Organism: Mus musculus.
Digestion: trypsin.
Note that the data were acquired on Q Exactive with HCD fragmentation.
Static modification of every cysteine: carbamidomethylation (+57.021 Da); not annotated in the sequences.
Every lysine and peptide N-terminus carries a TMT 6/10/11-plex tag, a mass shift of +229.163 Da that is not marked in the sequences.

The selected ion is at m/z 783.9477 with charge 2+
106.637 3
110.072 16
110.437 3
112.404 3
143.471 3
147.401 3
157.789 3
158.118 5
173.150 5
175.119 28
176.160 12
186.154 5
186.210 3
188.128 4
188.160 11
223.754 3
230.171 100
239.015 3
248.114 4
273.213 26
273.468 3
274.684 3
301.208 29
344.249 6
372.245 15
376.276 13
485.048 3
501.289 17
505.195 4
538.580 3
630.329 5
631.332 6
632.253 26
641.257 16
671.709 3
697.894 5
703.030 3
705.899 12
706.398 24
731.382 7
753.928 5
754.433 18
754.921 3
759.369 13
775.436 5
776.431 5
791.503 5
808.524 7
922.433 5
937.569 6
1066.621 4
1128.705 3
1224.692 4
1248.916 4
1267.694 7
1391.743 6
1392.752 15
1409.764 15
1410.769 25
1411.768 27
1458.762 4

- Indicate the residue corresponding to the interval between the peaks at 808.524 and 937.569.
  Spacing 129.045 -> glutamate (E), residue mass 129.043.

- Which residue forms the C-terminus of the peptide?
  R = arginine.

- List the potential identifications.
  AAQ(deam)EEYIKR
Assignment confidence: 0.99
Also possible: none found

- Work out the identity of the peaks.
  - 175.119: y(1)
- 230.171: tag ion
- 273.213: a(1)
- 301.208: b(1)
- 344.249: a(2)
- 372.245: b(2)
- 501.289: b(3)
- 630.329: b(4)
- 731.382: a(5)
- 759.369: b(5)
- 775.436: prec-NH3^2+
- 791.503: y(4)-NH3
- 808.524: y(4)
- 922.433: b(6)
- 937.569: y(5)
- 1066.621: y(6)